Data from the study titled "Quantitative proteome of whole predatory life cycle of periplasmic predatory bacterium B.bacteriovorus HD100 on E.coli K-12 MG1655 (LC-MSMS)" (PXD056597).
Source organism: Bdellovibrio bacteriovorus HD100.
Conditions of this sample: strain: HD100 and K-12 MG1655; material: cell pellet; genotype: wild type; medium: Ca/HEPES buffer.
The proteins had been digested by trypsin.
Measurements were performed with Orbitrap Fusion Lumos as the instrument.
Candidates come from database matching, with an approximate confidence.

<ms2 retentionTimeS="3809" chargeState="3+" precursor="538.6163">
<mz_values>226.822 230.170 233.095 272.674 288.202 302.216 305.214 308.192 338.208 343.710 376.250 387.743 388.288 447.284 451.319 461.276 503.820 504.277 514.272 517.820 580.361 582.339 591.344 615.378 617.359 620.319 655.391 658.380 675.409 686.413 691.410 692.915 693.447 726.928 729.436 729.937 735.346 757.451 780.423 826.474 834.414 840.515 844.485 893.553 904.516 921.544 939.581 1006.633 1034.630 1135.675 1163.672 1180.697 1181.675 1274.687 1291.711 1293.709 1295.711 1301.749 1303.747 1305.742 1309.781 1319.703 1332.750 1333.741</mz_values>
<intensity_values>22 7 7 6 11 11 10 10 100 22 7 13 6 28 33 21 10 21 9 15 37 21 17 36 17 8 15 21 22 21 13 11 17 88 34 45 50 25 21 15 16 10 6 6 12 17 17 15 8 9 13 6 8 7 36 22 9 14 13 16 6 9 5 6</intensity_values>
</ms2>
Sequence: [TMTpro]-EADDVYISELR, fairly high
Modifications: a TMTpro tag on the N-terminus
Formula: C64[13C]7H113N15[15N]2O25
Calculated mass: 1612.8269 Da
Matched intensity: 13%
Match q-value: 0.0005
Organism: Bdellovibrio bacteriovorus
Precursor neutral mass: 1612.827 Da
Stretches of unproven order: E1-D3, S8-E9, L10-R11
Peaks accounted for: 288.20 (y2) | 504.28 (y4) | 617.36 (y5) | 780.42 (y6) | 620.32 (b3) | 735.35 (b4) | 834.41 (b5) | 305.21 (whole tag)
Probable second peptide in the scan: [TMTpro]-RVDVFIEK[TMTpro] [z=3] - 451.32 (y1) | 580.36 (y2) | 675.41 (b3) | 693.45 (y3) | 840.52 (y4) | 921.54 (b5) | 939.58 (y5) | 1034.63 (b6) | 1163.67 (b7)